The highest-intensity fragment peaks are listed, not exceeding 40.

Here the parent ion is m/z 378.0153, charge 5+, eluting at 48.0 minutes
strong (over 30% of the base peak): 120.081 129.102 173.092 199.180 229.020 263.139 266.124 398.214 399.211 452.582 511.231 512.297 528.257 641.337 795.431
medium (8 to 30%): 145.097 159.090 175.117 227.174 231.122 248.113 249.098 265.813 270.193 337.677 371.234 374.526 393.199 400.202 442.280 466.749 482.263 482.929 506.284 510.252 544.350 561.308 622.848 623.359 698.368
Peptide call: RITAAEALKHPWISHR
How sure: 99%
Elemental formula: C85H136N28O21
Explained intensity: 32%
From protein: Calcium/calmodulin-dependent protein kinase type II subunit alpha (CAMK2A, Q9UQM7)
Position in protein: 259-274
Species: Homo sapiens
Ion assignments:
159.090 → Imm-W
175.117 → y1
265.813 → y6 3+
270.193 → b2
371.234 → b3
398.214 → y6 2+
399.211 → y3
442.280 → b4
466.749 → y7 2+
482.263 → y12 3+
512.297 → y4
622.848 → y10 2+
698.368 → y5
795.431 → y6

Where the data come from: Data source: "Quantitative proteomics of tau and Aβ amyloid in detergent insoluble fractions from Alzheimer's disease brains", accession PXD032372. Sample from Homo sapiens. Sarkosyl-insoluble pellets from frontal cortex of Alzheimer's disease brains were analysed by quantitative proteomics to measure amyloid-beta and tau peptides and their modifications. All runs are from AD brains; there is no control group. Recorded for this sample: material: frontal cortex; clinical group: Alzheimer's disease. Proteolysis: trypsin. Acquisition details: instrument Orbitrap Eclipse, fragmentation HCD.